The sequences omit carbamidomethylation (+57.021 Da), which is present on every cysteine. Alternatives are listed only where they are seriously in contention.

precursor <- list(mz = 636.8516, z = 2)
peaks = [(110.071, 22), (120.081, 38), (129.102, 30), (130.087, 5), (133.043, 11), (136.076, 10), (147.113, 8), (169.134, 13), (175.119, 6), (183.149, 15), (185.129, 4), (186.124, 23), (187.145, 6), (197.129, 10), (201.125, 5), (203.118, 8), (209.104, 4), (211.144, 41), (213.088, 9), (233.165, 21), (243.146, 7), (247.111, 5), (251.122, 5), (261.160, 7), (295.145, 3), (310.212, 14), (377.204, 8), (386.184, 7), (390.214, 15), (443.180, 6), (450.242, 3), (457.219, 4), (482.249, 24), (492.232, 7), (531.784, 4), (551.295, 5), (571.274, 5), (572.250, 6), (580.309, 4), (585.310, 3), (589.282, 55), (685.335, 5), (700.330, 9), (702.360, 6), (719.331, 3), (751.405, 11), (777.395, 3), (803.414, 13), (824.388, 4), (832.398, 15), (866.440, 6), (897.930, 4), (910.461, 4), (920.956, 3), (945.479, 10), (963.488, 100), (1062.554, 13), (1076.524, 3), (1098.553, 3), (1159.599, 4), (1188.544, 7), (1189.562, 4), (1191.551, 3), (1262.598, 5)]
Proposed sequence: LPVPDSITGFAR
Confidence in the match: high, 99%
Mods: none
Elemental formula: C58H93N15O17
Monoisotopic mass: 1271.6874 Da
Error: +1.0 ppm
Intensity explained: 47%
Bond coverage: 8 of 11
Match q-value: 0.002
Observed mass: 1271.689 Da
Residues the ladder does not order: S6-I7, G9-A11
Fragment ions:
- y9, 963.49
- b2, 211.14
- immonium F, 120.08
- y9²⁺, 482.25
- a2, 183.15
- b3, 310.21
- y10, 1062.55
- internal PV-CO, 169.13
- y7, 751.41
- internal PV, 197.13
- y9-H2O, 945.48
- internal PD, 213.09
- y8, 866.44
- y1, 175.12
- internal SI, 201.13
- internal PDSITG, 571.27
- y5, 551.30
- y11²⁺, 580.31
- y10²⁺, 531.78
- y11, 1159.60
- y4, 450.24

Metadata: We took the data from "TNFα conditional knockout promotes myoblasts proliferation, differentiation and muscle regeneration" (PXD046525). The sample material stems from Mus musculus. The study asks how loss of TNFα in muscle affects myoblast differentiation and which proteins in the TNFα pathway change. Primary myoblasts from floxed control and TNFα conditional knockout mice were differentiated for 2 days, and their nuclear and cytoplasmic proteins were profiled separately. Conditions of this sample: material: primary myoblasts; genotype: floxed control (Tnf flox); time: 2 days differentiation; extract: cytoplasmic protein fraction. Enzyme used for proteolysis: trypsin. MS/MS on Orbitrap Exploris 480, fragmentation by HCD.